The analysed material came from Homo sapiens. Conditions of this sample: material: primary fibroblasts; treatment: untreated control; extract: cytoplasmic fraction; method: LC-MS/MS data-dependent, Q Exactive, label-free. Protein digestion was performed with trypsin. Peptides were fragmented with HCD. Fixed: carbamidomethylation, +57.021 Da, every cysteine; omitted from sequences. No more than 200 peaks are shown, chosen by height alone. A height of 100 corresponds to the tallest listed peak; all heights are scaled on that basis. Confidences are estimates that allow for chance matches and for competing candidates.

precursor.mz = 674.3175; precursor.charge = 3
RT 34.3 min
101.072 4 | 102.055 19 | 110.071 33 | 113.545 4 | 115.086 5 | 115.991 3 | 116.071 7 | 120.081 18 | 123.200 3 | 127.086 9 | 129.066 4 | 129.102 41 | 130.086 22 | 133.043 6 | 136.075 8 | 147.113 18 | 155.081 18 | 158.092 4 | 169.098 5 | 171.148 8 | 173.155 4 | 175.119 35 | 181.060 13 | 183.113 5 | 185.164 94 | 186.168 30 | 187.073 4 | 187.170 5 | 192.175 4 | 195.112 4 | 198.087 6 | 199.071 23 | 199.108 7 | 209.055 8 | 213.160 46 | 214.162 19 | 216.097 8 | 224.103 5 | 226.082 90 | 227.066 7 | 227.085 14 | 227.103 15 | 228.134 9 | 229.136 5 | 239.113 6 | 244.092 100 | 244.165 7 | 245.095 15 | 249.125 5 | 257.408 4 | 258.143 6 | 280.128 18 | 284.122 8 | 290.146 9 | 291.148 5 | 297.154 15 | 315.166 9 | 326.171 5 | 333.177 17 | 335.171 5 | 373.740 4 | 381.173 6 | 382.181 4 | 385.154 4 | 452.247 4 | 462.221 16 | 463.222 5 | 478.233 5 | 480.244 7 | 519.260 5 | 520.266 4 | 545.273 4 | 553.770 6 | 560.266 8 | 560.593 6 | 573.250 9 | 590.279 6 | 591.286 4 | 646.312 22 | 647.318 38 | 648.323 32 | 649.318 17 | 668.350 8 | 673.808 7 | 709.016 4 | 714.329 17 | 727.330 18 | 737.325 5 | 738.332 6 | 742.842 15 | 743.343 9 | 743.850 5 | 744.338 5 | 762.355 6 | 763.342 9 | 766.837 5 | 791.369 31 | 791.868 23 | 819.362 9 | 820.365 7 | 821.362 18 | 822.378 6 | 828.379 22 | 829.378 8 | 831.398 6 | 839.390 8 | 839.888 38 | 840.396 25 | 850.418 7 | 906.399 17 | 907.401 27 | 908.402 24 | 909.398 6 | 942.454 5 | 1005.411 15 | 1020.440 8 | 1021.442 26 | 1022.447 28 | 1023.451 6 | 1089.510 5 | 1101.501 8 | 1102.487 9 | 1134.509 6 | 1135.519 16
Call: ENVPPGPEVCITHQ(+0.98)EGEK (prob. 95%)
Mods: deamidation on Q14
Molecular formula: C85H133N23O32S
Theoretical neutral mass: 2019.9208 Da
Precursor mass error: +4.9 ppm
Explained intensity: 39%
Protein: LIM domain and actin-binding protein 1 (LIMA1, Q9UHB6)
Precursor neutral mass: 2019.931 Da
Order taken from the database: E1-N2, P7-V9, I11-Q14, G16-E17
Peaks accounted for: 102.06 (a1), 110.07 (H immonium), 129.10 (y1-H2O), 130.09 (y1-NH3), 133.04 (C(cam) immonium), 147.11 (y1), 216.10 (a2), 226.08 (b2-H2O), 227.07 (b2-NH3), 227.09 (b2-H2O M+1), 244.09 (b2), 245.10 (b2 M+1), 258.14 (y2-H2O), 284.12 (GPE internal), 315.17 (a3), 326.17 (PEV internal), 333.18 (y3), 462.22 (y4), 463.22 (y4 M+1), 478.23 (PPGPE internal), 480.24 (PGPEV internal), 519.26 (b5-H2O), 560.27 (y15 3+), 573.25 (y5-H2O), 714.33 (y12 2+), 742.84 (y13 2+), 743.34 (y13 2+ M+1), 743.85 (y13 2+ M+2), 791.37 (y14 2+), 791.87 (y14 2+ M+1), 839.89 (y15 2+), 840.40 (y15 2+ M+1), 942.45 (y8), 1102.49 (y9)